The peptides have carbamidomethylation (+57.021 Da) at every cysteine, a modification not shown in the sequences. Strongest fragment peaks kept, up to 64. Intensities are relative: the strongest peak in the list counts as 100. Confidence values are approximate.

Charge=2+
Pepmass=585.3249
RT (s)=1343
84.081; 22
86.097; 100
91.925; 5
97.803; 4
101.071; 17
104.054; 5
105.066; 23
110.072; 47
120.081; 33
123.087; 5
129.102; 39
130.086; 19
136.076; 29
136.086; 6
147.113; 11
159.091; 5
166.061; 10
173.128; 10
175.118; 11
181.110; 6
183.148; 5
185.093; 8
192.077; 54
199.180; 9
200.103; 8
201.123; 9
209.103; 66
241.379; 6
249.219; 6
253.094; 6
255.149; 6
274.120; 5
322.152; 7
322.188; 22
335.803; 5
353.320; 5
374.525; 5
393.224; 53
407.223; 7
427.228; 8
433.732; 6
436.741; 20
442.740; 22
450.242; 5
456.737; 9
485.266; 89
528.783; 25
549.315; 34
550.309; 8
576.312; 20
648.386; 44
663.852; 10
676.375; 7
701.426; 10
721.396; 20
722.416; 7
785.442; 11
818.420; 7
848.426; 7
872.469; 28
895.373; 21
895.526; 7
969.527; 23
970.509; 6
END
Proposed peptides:
  LSPSHVVQFR (secure, 99%)
Formula: C53H84N16O14 | Calculated monoisotopic mass: 1168.6353 Da | Mass error: -0.0 ppm | Matched intensity: 52% | Protein match: Polynucleotide 5'-hydroxyl-kinase NOL9 (NOL9, Q5SY16) | Protein positions: 426-435 | Organism: Homo sapiens | Measured neutral mass: 1168.635 Da | Order taken from the database: none
Labelled peaks: 86.097 Imm-L/I; 101.071 Imm-Q; 110.072 Imm-H; 120.081 Imm-F; 173.128 a2; 175.118 y1; 185.093 internal SP; 201.123 b2; 322.152 internal PSH; 322.188 y2; 393.224 y6++; 436.741 y7++; 450.242 y3; 485.266 y8++; 528.783 y9++; 549.315 y4; 648.386 y5; 785.442 y6; 872.469 y7; 969.527 y8

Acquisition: Source species: Homo sapiens. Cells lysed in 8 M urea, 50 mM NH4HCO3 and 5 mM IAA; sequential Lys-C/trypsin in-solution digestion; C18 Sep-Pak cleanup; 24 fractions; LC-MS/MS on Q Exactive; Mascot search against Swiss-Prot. MS/MS fragmentation: HCD.